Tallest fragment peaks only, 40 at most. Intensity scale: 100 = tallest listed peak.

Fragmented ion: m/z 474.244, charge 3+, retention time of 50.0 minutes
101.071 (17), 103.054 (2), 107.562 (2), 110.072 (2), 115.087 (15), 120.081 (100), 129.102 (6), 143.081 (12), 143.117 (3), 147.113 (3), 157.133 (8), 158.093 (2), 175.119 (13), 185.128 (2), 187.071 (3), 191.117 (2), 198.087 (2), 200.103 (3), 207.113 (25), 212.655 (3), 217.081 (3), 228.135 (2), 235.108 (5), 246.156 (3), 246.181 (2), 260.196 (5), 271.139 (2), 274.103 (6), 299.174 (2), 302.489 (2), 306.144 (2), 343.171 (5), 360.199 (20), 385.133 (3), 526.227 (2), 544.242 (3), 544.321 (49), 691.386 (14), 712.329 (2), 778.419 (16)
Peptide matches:
1) AAQSEGVSFALNAR - 99%
PTMs: none | Calculated mass: 1419.7106 Da | Matched intensity: 90% | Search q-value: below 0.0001 | Precursor neutral mass: 1419.710 Da | Order not fixed by the main ion series: S4-G6, A10-L11
Fragment matches: 175.119 y1; 246.156 y2; 360.199 y3; 544.321 y5; 691.386 y6; 778.419 y7; 143.081 b2; 271.139 b3; 544.242 b6; 158.093 y1-NH3; 343.171 y3-NH3; 526.227 b6-H2O; 712.329 b8-H2O; 115.087 a2; 157.133 int(AL-CO); 185.128 int(AL); 187.071 int(EG); 200.103 int(AQ); 207.113 int(SF-CO); 217.081 int(SE); 228.135 int(LN); 235.108 int(SF); 274.103 int(SEG); 299.174 int(ALN); 306.144 int(SFA); 101.071 imm Q; 120.081 imm F

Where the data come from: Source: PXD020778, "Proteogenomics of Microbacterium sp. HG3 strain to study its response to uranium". Organism: Microbacterium sp. Conditions of this sample: strain: HG3. Proteins were digested with trypsin. MS instrument: Q Exactive HF.